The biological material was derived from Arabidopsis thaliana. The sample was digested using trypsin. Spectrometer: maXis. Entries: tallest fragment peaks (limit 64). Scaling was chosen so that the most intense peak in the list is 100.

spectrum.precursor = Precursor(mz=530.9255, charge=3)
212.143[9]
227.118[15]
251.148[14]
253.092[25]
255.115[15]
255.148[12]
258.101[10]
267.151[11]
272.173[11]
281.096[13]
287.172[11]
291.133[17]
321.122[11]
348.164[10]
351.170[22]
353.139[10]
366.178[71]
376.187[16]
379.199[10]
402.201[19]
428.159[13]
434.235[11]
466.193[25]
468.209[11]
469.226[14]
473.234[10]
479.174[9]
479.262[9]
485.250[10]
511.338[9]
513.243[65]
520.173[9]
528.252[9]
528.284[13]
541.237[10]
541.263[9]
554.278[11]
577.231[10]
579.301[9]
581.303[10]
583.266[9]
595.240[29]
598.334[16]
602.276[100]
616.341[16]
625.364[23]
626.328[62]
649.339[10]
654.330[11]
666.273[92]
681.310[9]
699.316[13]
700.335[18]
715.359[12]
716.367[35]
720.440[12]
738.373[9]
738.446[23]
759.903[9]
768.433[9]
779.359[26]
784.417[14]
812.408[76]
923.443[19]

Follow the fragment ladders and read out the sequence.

Since the precursor at m/z 530.9255 has charge 3+, its neutral mass is 1589.755 Da.

Starting from water plus a proton (19.018), the y series reads from the C-terminus:
y? 351.170: +332.152 = a gap (residues unknown)
y? 466.193: +115.023 = D
y? 595.240: +129.047 = E
y? 666.273: +71.033 = A
y? 779.359: +113.086 = L/I
The last y ion falls 811.40 short of MH+, which corresponds to a gap (residues unknown)

Reading from the N-terminal end, the b series starts at a proton (1.007):
b2 251.148: +250.141 = possibly H + L/I
b3 366.178: +115.030 = D
b4 513.243: +147.065 = F
b5 626.328: +113.085 = L/I
b6 812.408: +186.080 = W

Partial sequence: [gap 250.141]DFLWLAED[gap 332.152]. Mass does not tell L from I, so L stands for either.

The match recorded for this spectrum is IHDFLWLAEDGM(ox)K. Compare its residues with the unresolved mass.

IH accounts for the 250.141 gap (calc. 250.143).
GM(ox)K accounts for the 332.152 gap (calc. 332.152).
Its calculated mass is 1589.755 Da, and the precursor gives 1589.755.

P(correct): 0.99
Marked peaks:
* 251.148 = b(2)
* 253.092 = internal-HD
* 287.172 = y(3)-CH4SO
* 348.164 = b(3)-H2O
* 351.170 = y(3)
* 366.178 = b(3)
* 376.187 = internal-DFL
* 466.193 = y(4)
* 485.250 = a(4)
* 513.243 = b(4)
* 554.278 = b(9)-H2O 2+
* 577.231 = y(5)-H2O
* 595.240 = y(5)
* 598.334 = a(5)
* 602.276 = y(6)-CH4SO
* 626.328 = b(5)
* 666.273 = y(6)
* 715.359 = y(7)-CH4SO
* 779.359 = y(7)
* 784.417 = a(6)
* 812.408 = b(6)